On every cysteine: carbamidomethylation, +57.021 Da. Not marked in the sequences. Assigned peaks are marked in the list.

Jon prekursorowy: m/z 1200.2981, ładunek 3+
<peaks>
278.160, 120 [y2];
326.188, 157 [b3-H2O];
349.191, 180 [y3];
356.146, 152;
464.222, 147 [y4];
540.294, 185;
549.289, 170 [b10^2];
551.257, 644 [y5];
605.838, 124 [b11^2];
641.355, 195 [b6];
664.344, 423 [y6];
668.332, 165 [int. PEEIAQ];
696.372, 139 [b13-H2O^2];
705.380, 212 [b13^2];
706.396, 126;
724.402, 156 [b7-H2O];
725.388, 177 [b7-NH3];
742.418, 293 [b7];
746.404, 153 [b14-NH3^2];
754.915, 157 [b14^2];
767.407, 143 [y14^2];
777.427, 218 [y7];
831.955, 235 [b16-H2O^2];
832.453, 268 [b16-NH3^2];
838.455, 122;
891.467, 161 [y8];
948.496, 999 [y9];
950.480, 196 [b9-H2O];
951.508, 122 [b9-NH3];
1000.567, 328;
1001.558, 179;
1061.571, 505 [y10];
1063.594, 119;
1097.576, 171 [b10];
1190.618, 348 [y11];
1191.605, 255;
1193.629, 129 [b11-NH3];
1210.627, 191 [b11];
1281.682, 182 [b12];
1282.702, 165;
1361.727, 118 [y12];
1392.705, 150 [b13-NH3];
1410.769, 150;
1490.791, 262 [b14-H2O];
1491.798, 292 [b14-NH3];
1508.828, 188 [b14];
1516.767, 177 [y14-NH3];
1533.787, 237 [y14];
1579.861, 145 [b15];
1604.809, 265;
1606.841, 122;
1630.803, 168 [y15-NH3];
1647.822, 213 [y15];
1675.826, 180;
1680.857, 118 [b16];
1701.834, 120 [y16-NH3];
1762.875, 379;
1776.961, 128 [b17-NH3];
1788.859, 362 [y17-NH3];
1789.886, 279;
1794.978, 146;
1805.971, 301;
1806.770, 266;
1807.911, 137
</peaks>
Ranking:
1. QSKPVTTPEEIAQVATISANGDK[+43.0058]EIGNIISDAMK	90%
Elemental formula: C152H256N42O56S | Theoretical neutral mass: 3597.8196 Da | Precursor error: +14.7 ppm | Cleavages seen: 22 of 33 | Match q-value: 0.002 | Protein match: 60 kDa heat shock protein, mitochondrial (HSPD1, P10809) | Measured neutral mass: 3597.872 Da | Residues whose order the peaks leave open: Q1-T6, P8-E10, I17-A19, G21-D22, M33-K34

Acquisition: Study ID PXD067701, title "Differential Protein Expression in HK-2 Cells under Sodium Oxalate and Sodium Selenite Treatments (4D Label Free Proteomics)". The sample analysed here came from Homo sapiens. Sample details: strain: HK-2; material: cells; treatment: sodium oxalate. Digestion: trypsin. Spectra were recorded on Q Exactive using HCD fragmentation.